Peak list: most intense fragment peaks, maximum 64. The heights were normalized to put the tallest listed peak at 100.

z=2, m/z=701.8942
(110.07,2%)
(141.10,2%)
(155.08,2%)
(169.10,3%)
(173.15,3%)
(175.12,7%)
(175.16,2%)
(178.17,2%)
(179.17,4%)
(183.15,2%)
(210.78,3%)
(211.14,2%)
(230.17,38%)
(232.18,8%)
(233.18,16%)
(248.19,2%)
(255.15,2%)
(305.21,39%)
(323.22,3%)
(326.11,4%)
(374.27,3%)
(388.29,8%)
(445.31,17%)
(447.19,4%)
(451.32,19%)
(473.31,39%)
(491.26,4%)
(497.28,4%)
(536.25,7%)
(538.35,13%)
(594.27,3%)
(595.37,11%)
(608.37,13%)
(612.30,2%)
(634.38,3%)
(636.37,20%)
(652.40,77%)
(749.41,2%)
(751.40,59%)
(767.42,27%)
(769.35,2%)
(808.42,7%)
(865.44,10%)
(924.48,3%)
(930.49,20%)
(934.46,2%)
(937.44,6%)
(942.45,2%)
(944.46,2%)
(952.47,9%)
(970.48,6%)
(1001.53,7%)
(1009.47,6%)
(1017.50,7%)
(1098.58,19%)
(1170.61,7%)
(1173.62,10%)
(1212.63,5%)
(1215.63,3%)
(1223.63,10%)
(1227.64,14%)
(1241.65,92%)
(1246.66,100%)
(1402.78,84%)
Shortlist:
#1 (tmtpro)-PAYDGGSK(tmtpro), confident, 99%
Elemental formula: C50[13C]14H101N11[15N]4O19 | Theoretical neutral mass: 1401.7749 Da | Error: -0.8 ppm | Observed mass: 1401.774 Da | Order not shown by the fragments: none
Marked peaks: 451.32 y1, 538.35 y2, 595.37 y3, 652.40 y4, 767.42 y5, 930.49 y6, 1001.53 y7, 473.31 b2, 636.37 b3, 751.40 b4, 808.42 b5, 865.44 b6, 952.47 b7, 634.38 y4-H2O, 749.41 y5-H2O, 934.46 b7-H2O, 374.27 a1, 445.31 a2, 608.37 a3, 924.48 a7, 1402.78 prec, 305.21 tag ion

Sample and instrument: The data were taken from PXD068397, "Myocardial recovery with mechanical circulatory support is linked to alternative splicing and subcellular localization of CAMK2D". The sample was taken from Homo sapiens. Peptides were produced with trypsin as the protease. Which instrument? Q Exactive HF-X. Where isotope peaks gave a fragment's charge, it was converted to its singly charged m/z.